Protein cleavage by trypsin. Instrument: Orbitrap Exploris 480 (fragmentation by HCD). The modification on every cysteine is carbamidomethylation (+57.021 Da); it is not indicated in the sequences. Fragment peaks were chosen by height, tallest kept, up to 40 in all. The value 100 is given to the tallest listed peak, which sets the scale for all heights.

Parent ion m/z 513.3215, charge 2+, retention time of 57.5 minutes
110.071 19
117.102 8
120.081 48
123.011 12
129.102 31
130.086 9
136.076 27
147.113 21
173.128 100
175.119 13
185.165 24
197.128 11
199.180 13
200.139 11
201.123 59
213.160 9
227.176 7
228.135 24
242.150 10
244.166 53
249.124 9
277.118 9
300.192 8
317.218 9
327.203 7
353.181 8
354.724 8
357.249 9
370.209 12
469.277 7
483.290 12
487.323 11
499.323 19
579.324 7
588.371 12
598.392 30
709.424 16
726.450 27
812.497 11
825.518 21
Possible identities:
#1 SLVQVAALPK | confident, 99%
Calculated monoisotopic mass: 1024.6281 Da
Error: +0.4 ppm
Explained intensity: 65%
Cleavages seen: 7 of 9
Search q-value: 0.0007
Residues whose order the peaks leave open: S1-L2
Annotated peaks: y1 at 147.113, y2 at 244.166, y3 at 357.249, y5 at 499.323, y6 at 598.392, y7 at 726.450, y8 at 825.518, b2 at 201.123, b3 at 300.192, y1-H2O at 129.102, y1-NH3 at 130.086, y7-NH3 at 709.424, a2 at 173.128, internal LV-CO at 185.165, internal VQ-CO at 200.139, internal LV at 213.160, internal VQ at 228.135, internal VAA at 242.150, internal VQV at 327.203, internal QVAA at 370.209